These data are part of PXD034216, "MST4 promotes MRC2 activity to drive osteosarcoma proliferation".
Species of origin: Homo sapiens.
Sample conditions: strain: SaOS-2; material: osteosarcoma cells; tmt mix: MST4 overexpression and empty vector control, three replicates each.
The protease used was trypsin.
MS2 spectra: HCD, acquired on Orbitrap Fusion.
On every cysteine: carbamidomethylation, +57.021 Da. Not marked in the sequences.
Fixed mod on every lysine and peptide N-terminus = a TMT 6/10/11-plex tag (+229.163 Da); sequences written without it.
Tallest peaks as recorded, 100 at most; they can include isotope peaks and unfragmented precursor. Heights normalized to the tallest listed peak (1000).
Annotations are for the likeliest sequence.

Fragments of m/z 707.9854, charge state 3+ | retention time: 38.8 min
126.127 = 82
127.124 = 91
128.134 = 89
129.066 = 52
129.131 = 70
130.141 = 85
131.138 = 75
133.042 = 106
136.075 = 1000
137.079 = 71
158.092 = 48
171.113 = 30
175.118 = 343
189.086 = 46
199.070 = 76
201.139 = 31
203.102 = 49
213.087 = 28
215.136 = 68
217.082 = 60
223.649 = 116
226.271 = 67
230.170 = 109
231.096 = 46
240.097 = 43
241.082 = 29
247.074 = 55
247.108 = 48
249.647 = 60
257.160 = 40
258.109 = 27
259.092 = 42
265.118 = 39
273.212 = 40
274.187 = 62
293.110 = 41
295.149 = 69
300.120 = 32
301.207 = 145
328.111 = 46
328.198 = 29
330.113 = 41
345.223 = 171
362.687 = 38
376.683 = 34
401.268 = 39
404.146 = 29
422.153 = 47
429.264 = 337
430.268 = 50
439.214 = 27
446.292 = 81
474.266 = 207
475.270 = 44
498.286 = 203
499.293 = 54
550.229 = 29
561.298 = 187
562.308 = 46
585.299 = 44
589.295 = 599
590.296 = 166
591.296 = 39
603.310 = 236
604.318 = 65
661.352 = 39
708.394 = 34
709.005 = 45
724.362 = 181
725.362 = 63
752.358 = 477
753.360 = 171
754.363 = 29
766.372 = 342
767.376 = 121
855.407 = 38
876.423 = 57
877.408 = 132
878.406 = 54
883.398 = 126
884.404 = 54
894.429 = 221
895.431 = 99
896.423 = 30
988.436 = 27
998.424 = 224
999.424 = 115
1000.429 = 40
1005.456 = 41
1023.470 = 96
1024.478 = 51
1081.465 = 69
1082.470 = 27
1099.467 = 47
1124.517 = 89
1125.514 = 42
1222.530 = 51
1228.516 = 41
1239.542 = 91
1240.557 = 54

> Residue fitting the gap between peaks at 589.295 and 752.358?
The gap equals 163.063 and corresponds to tyrosine (Y), which has a residue mass of 163.063.

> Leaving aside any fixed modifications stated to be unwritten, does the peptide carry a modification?
No reportable modification.

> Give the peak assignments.
y1 +R (175.118), y2 +V (274.187), y3 +A (345.223), y4 +E (474.266), y5 +E (603.310), y6 +Y (766.372), y7 +Q (894.429), y8 +E (1023.470), y9 +T (1124.517), y10 +D (1239.542), b1 +A (301.207), b2 +Q (429.264), b3 +C (589.295), b4 +Y (752.358), b5 +M (883.398), b6 +D (998.424), b7 +T (1099.467), b8 +E (1228.516), y1-17 (158.092), y2-17 (257.160), y3-17 (328.198), y5-18 (585.299), y7-18 (876.423), y7-17 (877.408), y8-18 (1005.456), y10-17 (1222.530), b7-18 (1081.465), a1 (273.212), a2 (401.268), a3 (561.298), a4 (724.362), a5 (855.407), int(AV) (171.113), int(DT-28) (189.086), int(DT-18) (199.070), int(TE-28) (203.102), int(TE-18) (213.087), int(DT) (217.082), int(TE) (231.096), int(EQ-18) (240.097), int(EE-18) (241.082), int(MD) (247.074), int(EQ) (258.109), int(EE) (259.092), int(YE-28) (265.118), int(YE) (293.110), int(YEE-18) (404.146), int(YEE) (422.153), immonium C(cam) (133.042), immonium Y (136.075), intact tag (230.170), tag reporter (126.127), tag reporter (127.124), tag reporter (128.134), tag reporter (129.131), tag reporter (130.141), tag reporter (131.138), immonium Y+i (137.079), b2+i (430.268), y4+i (475.270), b3+i (590.296), b3+2i (591.296), y5+i (604.318), a4+i (725.362), b4+i (753.360), b4+2i (754.363), y6+i (767.376), y7-17+i (878.406), b5+i (884.404), y7+i (895.431), b6+i (999.424), b6+2i (1000.429), y8+i (1024.478), b7-18+i (1082.470), y9+i (1125.514)

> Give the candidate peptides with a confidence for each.
AQCYMDTEQYEEAVR, almost certain

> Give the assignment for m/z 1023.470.
m/z 1023.470, ion y8, the last 8 residues (EQYEEAVR), charge 1+.

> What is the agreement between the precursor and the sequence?
The error is -0.1 ppm, given a calculated m/z of 707.9855.

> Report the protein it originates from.
DnaJ homolog subfamily C member 7 (DNAJC7, Q99615), residues 335 to 349.

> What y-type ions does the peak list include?
y1, y2, y3, y4, y5, y6, y7, y8, y9 and y10.